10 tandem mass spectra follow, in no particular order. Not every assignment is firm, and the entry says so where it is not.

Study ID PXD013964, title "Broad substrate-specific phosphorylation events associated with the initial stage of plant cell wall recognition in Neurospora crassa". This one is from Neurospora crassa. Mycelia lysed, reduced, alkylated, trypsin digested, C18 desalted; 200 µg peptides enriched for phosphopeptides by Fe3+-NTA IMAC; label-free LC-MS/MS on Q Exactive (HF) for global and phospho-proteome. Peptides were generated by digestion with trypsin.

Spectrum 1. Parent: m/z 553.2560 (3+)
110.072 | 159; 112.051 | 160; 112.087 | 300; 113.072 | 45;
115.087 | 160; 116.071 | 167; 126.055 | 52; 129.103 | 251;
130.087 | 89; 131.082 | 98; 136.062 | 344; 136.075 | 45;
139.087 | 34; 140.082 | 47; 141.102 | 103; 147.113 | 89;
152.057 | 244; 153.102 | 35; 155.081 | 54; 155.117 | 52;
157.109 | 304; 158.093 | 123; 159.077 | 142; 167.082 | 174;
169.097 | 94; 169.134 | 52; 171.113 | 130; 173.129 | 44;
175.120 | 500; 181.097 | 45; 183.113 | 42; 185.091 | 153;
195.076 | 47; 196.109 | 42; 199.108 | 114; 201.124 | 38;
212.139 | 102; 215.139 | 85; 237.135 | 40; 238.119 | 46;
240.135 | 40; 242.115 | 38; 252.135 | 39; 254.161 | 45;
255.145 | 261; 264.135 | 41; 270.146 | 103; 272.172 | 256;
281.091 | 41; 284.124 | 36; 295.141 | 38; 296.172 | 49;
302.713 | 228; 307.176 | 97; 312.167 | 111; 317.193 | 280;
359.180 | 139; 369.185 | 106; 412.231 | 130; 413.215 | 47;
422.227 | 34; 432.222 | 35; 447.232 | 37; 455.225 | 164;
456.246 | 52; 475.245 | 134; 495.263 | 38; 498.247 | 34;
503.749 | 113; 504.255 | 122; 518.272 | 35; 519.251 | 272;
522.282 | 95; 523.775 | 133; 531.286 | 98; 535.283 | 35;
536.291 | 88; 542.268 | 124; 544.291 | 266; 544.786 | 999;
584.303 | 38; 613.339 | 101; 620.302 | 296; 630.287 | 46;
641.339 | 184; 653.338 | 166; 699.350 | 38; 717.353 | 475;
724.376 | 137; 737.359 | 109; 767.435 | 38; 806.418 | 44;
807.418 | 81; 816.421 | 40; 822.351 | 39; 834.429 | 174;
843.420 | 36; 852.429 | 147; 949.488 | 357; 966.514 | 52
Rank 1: SASRAS[+79.9663]VTTPTSDAAR
Estimated confidence: 65%
Not ruled out: SAS[+79.9663]RASVTTPTSDAAR, probability 20%; S[+79.9663]ASRASVTTPTSDAAR, probability 5%
Assigned peaks for the leading candidate:
imm R-NH3	112.087
a2	131.082
y1-H2O	157.109
y1-NH3	158.093
b2	159.077
y1	175.120
y3	317.193
y7 2+	359.180
b9-H3PO4 2+	422.227
y4	432.222
y5	519.251
b6-H3PO4	542.268
y6	620.302
b7-H3PO4	641.339
y7-H2O	699.350
y7	717.353
b8-H2O	822.351

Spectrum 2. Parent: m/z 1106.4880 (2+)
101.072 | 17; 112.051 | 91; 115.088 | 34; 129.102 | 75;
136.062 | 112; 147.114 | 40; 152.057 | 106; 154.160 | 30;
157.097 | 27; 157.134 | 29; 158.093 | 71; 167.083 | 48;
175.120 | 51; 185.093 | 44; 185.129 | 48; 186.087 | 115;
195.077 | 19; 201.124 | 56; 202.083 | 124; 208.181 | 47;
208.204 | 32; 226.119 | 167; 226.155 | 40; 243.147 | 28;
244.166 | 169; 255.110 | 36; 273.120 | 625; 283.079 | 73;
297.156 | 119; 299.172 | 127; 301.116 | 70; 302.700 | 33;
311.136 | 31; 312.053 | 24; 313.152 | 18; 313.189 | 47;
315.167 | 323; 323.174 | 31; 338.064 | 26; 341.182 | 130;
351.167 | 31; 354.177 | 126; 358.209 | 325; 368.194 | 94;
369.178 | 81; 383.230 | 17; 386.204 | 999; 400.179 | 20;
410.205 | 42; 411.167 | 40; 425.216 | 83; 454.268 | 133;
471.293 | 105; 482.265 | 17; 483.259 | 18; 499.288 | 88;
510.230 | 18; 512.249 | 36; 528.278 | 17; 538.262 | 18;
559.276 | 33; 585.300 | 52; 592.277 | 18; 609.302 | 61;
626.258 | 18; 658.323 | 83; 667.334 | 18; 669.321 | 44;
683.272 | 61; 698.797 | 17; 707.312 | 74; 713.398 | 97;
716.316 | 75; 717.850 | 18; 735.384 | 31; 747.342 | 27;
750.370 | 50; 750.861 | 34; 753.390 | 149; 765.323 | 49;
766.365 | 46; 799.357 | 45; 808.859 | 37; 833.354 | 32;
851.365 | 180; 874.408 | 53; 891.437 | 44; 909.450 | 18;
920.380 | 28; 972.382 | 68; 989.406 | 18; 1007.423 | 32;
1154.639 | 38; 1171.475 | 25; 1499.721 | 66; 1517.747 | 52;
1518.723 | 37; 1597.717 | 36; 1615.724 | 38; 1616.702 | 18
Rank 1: ISNAIPSPQQASS[+79.9663]PAGSQS[+79.9663]PK
Estimated confidence: 90%
Not ruled out: ISNAIPSPQQAS[+79.9663]SPAGSQS[+79.9663]PK, probability 5%
Modifications: phosphorylation on S13 and phosphorylation on S19 | Residues whose order the peaks leave open: I1-S2, P6-S13, P14-A15, S17-Q18
Assigned peaks for the leading candidate:
imm Q	101.072
y1-H2O	129.102
y1	147.114
b2	201.124
internal PAG	226.119
y2-H2O	226.155
y2	244.166
internal SNA-H2O	255.110
internal SNA	273.120
b3-H2O	297.156
internal NAI	299.172
internal SPQ	313.152
y3-H3PO4	313.189
b3	315.167
internal PQQ	354.177
a4	358.209
b4-H2O	368.194
b4-NH3	369.178
b4	386.204
internal PSPQ	410.205
y3	411.167
internal PQQA	425.216
a5	471.293
b5-NH3	482.265
b5	499.288
internal PQQAS	512.249
y5-H3PO4	528.278
internal PSPQQ	538.262
y6-H3PO4	585.300
internal PSPQQA	609.302
y5	626.258
y6	683.272
y14-H3PO4 2+	716.316
y8-H3PO4	753.390
y8-H2O	833.354
y8	851.365
y9-H3PO4	920.380
y10-H3PO4	1007.423
y16-H3PO4	1615.724

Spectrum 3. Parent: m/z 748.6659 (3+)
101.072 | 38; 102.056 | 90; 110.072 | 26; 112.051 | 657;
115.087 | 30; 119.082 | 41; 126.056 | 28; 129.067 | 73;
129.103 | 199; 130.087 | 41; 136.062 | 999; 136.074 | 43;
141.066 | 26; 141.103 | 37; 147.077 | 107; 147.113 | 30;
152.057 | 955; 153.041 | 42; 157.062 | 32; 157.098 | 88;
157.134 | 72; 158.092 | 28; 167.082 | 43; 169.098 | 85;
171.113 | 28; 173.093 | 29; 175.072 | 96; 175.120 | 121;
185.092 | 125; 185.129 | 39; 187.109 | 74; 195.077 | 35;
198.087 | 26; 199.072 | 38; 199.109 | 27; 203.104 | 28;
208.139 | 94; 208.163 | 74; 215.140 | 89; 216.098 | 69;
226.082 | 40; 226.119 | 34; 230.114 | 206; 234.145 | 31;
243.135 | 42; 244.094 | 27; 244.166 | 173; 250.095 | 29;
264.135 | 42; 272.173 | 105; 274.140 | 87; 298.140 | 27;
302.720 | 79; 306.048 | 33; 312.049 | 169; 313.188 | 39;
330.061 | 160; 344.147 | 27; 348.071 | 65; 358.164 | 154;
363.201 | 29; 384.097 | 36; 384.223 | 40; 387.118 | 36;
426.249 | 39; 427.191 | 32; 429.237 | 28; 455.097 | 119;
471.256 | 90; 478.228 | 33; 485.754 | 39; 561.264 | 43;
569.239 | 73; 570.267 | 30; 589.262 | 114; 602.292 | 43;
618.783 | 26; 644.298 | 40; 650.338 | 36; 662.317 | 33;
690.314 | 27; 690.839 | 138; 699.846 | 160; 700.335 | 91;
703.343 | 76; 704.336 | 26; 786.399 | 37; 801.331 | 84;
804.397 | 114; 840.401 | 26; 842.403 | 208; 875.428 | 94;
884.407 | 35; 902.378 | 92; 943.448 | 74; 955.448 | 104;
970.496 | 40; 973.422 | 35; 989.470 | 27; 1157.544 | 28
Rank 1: SSEERPPTATTNATTMSAS[+79.9663]PK
Estimated confidence: 95%
Modifications: phosphorylation on S19 | Residues whose order the peaks leave open: E3-R5, P6-T8, T15-M16, S17-S19
Assigned peaks:
imm E	102.056
y1-H2O	129.103
y1-NH3	130.087
a2	147.077
y1	147.113
b2-H2O	157.062
y3-H3PO4 2+	157.098
b2	175.072
y2	244.166
y3-H3PO4	313.188
y4-H3PO4	384.223
y5-H3PO4	471.256
b9 2+	478.228
a5	561.264
y5	569.239
b11-H2O 2+	570.267
b5	589.262
y6-H3PO4	602.292
y7-H3PO4	703.343
y7	801.331
y8-H3PO4	804.397
y9-H3PO4	875.428
b8	884.407
y8	902.378
b9	955.448
y9	973.422
y10-H3PO4	989.470
b11	1157.544

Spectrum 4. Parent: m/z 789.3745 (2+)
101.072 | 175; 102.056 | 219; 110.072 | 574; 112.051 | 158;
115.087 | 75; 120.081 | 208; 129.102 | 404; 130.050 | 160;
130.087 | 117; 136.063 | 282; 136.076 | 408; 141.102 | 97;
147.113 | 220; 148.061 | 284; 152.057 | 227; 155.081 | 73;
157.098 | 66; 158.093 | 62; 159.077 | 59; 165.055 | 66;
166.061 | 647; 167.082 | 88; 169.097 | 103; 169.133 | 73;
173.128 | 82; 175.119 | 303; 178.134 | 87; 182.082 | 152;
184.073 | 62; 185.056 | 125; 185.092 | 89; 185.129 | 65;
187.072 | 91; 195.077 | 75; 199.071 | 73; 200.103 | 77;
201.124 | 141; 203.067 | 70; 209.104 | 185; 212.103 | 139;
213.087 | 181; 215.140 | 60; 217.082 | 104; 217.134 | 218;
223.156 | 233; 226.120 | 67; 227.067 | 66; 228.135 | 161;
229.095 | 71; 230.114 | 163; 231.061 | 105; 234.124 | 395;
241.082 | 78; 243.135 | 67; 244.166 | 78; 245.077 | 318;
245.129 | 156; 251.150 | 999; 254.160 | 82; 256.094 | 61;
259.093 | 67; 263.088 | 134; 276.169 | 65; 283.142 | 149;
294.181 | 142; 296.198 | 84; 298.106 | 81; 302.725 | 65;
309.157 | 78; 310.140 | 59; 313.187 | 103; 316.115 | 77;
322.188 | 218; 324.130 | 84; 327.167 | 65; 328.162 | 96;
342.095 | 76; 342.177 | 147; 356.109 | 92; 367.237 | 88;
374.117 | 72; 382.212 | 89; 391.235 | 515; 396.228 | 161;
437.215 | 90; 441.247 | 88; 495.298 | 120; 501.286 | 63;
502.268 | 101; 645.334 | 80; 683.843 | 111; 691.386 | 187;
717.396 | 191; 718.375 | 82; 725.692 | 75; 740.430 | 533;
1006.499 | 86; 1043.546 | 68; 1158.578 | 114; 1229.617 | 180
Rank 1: IHADGTVS[+79.9663]PTQPFK
Estimated confidence: 65%
Not ruled out: IHADGT[+79.9663]VSPTQPFK, probability 35%
Assigned peaks for the leading candidate:
imm Q	101.072
imm H	110.072
imm F	120.081
y1-H2O	129.102
y1-NH3	130.087
y1	147.113
a2	223.156
b2	251.150
y2-H2O	276.169
y2	294.181
internal PTQ-H2O	309.157
b3	322.188
internal HAD	324.130
internal PTQ	327.167
y3	391.235
b4	437.215
y4-H2O	501.286
y4-NH3	502.268
y13-H3PO4 2+	683.843
y6	717.396
y10-H3PO4	1043.546
y11-H3PO4	1158.578
y12-H3PO4	1229.617

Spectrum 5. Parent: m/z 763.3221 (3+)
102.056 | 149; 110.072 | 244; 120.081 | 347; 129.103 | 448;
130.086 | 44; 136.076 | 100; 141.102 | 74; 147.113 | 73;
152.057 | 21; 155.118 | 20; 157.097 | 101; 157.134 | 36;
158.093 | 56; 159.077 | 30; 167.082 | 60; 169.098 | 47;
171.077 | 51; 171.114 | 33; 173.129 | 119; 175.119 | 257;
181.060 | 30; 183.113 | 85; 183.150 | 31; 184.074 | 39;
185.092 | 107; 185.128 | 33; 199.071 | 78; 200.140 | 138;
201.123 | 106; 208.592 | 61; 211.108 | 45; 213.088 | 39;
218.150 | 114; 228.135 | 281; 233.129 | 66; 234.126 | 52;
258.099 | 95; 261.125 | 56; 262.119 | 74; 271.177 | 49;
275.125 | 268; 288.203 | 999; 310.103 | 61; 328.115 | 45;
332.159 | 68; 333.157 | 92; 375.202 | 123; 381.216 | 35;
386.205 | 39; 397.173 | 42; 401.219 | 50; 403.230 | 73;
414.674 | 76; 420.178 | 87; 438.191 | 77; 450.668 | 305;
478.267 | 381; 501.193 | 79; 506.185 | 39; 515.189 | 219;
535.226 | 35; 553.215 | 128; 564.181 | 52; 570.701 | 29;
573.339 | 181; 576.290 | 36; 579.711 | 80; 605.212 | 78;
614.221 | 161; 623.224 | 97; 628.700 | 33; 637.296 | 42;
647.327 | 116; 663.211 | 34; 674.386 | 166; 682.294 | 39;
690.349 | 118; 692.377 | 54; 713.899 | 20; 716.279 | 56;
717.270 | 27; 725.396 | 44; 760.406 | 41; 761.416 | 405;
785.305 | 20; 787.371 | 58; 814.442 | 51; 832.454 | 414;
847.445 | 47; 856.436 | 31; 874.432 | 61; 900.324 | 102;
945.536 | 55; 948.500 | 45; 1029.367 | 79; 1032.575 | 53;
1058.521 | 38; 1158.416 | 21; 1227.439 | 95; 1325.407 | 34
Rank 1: HHYDYS[+79.9663]DEESLASTGIDIR
Estimated confidence: 99%
Modifications: phosphorylation on S6 | Residues whose order the peaks leave open: S6-E8, G15-I16
Assigned peaks:
imm E	102.056
imm H	110.072
imm Y	136.076
internal LA-CO	157.134
y1-NH3	158.093
internal AS	159.077
internal GI	171.114
internal SL-CO	173.129
y1	175.119
internal SL-H2O	183.113
internal LA	185.128
internal SL	201.123
y2-NH3	271.177
b2	275.125
y2	288.203
y7 2+	381.216
y3-NH3	386.205
y3	403.230
b3-H2O	420.178
b3	438.191
b7-H3PO4 2+	450.668
b8-H3PO4 2+	515.189
b4	553.215
b8 2+	564.181
y5	573.339
b9-H3PO4 2+	579.711
b10-H3PO4 2+	623.224
b9 2+	628.700
b10-H2O 2+	663.211
y6	674.386
b5	716.279
y7	761.416
b6-H3PO4	785.305
y8-H2O	814.442
y8	832.454
b7-H3PO4	900.324
y9	945.536
b8-H3PO4	1029.367
y10	1032.575
b9-H3PO4	1158.416
b10-H2O	1325.407

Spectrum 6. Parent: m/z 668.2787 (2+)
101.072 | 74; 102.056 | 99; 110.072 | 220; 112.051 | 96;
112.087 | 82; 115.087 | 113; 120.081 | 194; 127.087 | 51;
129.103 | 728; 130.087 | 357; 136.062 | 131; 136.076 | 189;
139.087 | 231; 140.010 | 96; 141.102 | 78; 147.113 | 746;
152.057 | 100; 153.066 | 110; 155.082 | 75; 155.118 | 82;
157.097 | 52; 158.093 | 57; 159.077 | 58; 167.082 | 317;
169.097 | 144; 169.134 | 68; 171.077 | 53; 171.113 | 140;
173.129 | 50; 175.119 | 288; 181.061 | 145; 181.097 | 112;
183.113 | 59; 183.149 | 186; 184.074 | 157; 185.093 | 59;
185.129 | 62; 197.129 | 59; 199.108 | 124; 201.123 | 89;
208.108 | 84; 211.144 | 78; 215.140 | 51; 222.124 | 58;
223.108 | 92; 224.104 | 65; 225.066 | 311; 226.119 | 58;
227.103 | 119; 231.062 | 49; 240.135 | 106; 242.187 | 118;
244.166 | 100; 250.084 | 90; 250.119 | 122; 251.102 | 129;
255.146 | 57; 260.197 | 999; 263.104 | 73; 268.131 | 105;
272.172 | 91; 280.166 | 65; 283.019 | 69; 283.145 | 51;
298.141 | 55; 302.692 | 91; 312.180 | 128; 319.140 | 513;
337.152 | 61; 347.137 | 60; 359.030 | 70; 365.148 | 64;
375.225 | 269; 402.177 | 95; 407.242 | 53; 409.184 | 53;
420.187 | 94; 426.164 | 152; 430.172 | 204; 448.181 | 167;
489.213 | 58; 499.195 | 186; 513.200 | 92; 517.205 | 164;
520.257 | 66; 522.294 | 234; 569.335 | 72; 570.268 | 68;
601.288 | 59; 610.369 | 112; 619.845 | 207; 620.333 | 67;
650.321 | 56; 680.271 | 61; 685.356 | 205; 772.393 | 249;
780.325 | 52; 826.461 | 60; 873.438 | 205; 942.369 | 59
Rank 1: [-17.0265]-QSS[+79.9663]PTSYFDLK
Estimated confidence: 80%
Not ruled out: [-17.0265]-QS[+79.9663]SPTSYFDLK, probability 20%
Assigned peaks for the leading candidate:
imm Q	101.072
imm F	120.081
y1-H2O	129.103
y1-NH3	130.087
imm Y	136.076
y1	147.113
a2	171.077
b2-H2O	181.061
y2-H2O	242.187
y2	260.197
b4-H3PO4	365.148
y3	375.225
internal YFD	426.164
internal SYFD	513.200
y9-H3PO4 2+	520.257
y4	522.294
y5	685.356
y6	772.393
y7	873.438

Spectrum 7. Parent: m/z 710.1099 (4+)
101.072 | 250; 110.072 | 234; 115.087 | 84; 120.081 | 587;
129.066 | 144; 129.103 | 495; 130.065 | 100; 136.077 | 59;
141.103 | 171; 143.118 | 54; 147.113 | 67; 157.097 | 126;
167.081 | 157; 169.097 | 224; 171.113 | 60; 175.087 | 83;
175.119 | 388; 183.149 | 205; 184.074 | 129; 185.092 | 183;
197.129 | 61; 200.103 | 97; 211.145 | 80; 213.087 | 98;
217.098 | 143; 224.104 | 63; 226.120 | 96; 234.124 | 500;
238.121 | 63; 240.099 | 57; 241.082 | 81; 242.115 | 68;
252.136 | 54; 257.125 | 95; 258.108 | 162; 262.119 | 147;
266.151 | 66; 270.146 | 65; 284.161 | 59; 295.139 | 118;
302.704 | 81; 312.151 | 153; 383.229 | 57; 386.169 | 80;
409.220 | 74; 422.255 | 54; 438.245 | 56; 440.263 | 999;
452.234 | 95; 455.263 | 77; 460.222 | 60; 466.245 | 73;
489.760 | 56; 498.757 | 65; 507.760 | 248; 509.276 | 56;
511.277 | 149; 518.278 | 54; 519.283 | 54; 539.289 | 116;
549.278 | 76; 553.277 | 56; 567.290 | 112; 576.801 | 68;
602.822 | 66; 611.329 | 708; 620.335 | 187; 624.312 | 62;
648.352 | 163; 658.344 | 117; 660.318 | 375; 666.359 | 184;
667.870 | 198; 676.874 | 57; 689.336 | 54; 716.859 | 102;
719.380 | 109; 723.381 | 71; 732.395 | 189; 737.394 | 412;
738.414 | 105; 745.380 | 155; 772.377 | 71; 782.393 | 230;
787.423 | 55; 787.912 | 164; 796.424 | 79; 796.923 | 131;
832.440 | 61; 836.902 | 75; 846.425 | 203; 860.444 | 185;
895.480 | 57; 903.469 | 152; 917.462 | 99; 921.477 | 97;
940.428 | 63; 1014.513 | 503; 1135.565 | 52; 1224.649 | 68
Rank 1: LSQHTVAPSVGAQELPSFGAPRS[+79.9663]PPAR
Estimated confidence: 95%
Not ruled out: LSQHTVAPSVGAQELPS[+79.9663]FGAPRSPPAR, probability 5%
Modifications: phosphorylation on S23 | Residues whose order the peaks leave open: L1-H4, P8-S9, V10-G11, A12-E14, P16-S23, P24-A26
Assigned peaks for the leading candidate:
imm Q	101.072
imm H	110.072
imm F	120.081
internal GA	129.066
internal VG-CO	129.103
internal AP-CO	141.103
internal VA-CO	143.118
internal VG	157.097
internal PS-H2O	167.081
internal AP	169.097
internal VA	171.113
y1	175.119
internal LP-CO	183.149
internal PS	185.092
internal AQ	200.103
internal LP	211.145
internal GAP	226.120
internal QE-H2O	240.099
internal GAQ	257.125
internal QE	258.108
internal PPA	266.151
internal PSV	284.161
internal GAQE	386.169
internal HTVA	409.220
y4-H2O	422.255
a4	438.245
y4	440.263
b9-H2O 2+	452.234
internal PSFGA	460.222
b4	466.245
y10-H3PO4 2+	519.283
b11 2+	539.289
b5-H2O	549.278
b5	567.290
y12-H3PO4 2+	611.329
b6-H2O	648.352
y12 2+	660.318
b6	666.359
y13-H3PO4 2+	667.870
y13 2+	716.859
b7-H2O	719.380
y14-H3PO4 2+	732.395
b7	737.394
y14-H2O 2+	772.377
y15-H3PO4 2+	796.424
y15-H3PO4 2+ M+1	796.923
y15-NH3 2+	836.902
y17-H3PO4 2+	860.444
b9-H2O	903.469
b9	921.477

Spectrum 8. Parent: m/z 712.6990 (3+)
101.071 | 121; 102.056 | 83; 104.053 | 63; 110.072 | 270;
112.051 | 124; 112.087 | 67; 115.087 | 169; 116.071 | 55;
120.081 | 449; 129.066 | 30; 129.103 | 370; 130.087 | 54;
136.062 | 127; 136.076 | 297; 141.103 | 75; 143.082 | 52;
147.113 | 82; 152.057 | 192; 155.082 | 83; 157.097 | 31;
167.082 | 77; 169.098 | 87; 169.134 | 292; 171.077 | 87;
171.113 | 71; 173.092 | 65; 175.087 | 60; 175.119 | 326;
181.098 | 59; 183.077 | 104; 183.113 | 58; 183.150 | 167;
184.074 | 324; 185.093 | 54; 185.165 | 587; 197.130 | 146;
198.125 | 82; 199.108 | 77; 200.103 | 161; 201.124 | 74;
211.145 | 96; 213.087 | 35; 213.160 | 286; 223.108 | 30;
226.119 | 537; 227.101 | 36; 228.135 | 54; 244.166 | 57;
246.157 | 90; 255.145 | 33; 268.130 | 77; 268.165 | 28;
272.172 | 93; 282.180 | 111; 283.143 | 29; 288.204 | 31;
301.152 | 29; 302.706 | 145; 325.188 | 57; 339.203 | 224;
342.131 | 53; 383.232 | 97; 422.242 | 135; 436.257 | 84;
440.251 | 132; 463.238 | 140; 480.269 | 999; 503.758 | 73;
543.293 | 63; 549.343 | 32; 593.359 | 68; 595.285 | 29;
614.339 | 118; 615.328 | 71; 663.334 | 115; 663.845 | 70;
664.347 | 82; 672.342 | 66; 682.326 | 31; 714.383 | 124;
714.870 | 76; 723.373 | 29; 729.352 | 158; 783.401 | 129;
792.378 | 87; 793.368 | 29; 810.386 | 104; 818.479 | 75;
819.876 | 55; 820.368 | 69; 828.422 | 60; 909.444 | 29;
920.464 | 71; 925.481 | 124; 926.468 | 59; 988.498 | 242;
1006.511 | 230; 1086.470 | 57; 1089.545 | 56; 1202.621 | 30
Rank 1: IVSTPLPQLT[+79.9663]PVQSDPHAR
Estimated confidence: 75%
Not ruled out: IVST[+79.9663]PLPQLTPVQSDPHAR, probability 15%; IVS[+79.9663]TPLPQLTPVQSDPHAR, probability 10%
Assigned peaks for the leading candidate:
imm Q	101.071
imm H	110.072
imm R-NH3	112.087
y1	175.119
a2	185.165
b2	213.160
y2	246.157
b3-H2O	282.180
internal PVQ	325.188
internal LPQ	339.203
b4-H2O	383.232
internal PLPQ	436.257
y4-NH3	463.238
y4	480.269
y9 2+	503.758
internal PLPQL	549.343
b6-H2O	593.359
y6	682.326
y13-H3PO4 2+	714.383
y7-H2O	792.378
y7-NH3	793.368
y7	810.386
b8-H2O	818.479
y8	909.444
y9-H2O	988.498
y9	1006.511
y10-H3PO4	1089.545
y11-H3PO4	1202.621

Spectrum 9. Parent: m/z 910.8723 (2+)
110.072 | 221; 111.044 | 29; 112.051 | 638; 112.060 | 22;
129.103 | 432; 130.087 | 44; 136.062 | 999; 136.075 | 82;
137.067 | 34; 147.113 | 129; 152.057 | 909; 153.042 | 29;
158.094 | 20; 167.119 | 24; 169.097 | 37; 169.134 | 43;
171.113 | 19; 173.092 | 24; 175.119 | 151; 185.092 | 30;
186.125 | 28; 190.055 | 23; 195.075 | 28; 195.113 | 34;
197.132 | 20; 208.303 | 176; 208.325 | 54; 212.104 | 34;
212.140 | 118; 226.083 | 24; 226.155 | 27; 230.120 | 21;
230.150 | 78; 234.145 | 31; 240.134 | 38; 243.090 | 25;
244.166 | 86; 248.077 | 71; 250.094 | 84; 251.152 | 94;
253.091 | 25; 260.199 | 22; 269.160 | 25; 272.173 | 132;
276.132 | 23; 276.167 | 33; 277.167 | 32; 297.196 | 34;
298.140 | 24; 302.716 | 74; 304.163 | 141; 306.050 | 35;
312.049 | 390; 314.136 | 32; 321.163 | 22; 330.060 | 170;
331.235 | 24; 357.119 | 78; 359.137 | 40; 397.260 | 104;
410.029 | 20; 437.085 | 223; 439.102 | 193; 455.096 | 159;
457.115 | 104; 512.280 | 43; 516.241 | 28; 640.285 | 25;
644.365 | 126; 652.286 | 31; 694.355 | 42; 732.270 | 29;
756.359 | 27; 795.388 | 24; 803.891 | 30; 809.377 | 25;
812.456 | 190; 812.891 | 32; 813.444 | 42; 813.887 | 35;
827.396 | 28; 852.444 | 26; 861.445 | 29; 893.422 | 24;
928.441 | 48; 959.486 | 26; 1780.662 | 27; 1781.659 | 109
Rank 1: KTTS[+79.9663]DS[+79.9663]LTAEDDHLK
Estimated confidence: 30%
Not ruled out: KTT[+79.9663]S[+79.9663]DSLTAEDDHLK, probability 30%; KTT[+79.9663]SDS[+79.9663]LTAEDDHLK, probability 10%; KT[+79.9663]TS[+79.9663]DSLTAEDDHLK, probability 5%
Assigned peaks for the leading candidate:
imm H	110.072
y1-H2O	129.103
y1-NH3	130.087
y1	147.113
b2-H2O	212.140
b2	230.150
y2	260.199
y3	397.260
y4	512.280
y6	756.359
y7-H2O	809.377
y7	827.396
y8	928.441

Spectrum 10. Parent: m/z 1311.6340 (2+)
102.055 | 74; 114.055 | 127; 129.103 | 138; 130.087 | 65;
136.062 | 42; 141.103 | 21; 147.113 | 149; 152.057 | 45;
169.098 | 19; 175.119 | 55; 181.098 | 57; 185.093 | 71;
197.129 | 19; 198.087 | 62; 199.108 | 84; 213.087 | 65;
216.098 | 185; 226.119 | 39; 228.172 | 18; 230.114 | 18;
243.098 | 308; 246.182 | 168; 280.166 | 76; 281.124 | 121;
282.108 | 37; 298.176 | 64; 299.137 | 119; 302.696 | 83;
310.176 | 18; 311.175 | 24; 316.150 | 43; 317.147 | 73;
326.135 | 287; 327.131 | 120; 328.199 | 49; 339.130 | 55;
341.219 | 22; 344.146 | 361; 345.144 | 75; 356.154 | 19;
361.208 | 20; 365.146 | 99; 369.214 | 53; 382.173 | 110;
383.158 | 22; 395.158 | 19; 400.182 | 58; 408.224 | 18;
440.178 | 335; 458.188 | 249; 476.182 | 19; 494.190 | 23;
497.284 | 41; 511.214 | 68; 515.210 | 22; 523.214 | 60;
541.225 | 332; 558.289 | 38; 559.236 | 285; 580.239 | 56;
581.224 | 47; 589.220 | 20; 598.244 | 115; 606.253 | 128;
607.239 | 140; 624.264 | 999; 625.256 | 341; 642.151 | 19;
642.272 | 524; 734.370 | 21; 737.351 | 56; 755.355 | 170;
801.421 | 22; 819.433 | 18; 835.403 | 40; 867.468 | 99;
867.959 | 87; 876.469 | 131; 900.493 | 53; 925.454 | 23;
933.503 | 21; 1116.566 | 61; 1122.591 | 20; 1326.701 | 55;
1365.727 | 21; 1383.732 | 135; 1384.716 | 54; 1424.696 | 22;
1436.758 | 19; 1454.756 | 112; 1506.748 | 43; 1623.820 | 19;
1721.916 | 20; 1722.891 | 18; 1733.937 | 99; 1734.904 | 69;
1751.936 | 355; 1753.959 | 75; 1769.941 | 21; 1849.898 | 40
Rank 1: [+42.0106]-AETNTTIPTVAGPISEVRSS[+79.9663]QDVK
Estimated confidence: 60%
Not ruled out: [+42.0106]-AETNTTIPTVAGPISEVRS[+79.9663]SQDVK, probability 35%
Assigned peaks for the leading candidate:
imm E	102.055
b1	114.055
y1-H2O	129.103
y1-NH3	130.087
y1	147.113
internal PT-H2O	181.098
internal TN-H2O	198.087
internal PT	199.108
internal TN	216.098
internal AGP	226.119
y2-H2O	228.172
b2	243.098
y2	246.182
internal PTV-H2O	280.166
internal PTV	298.176
internal TNT-H2O	299.137
a3	316.150
internal TNT	317.147
b3-H2O	326.135
b3	344.146
y3	361.208
internal PTVA	369.214
b4-H2O	440.178
b4	458.188
b5-H2O	541.225
y5-H3PO4	558.289
b5	559.236
b6-H2O	642.272
b7-H2O	755.355
y7-H3PO4	801.421
y17-H3PO4 2+	876.469
y8-H3PO4	900.493
y17 2+	925.454
y10-H3PO4	1116.566
y12-H3PO4	1326.701
y13-H3PO4	1383.732
y14-H3PO4	1454.756
y17-H3PO4	1751.936
y17	1849.898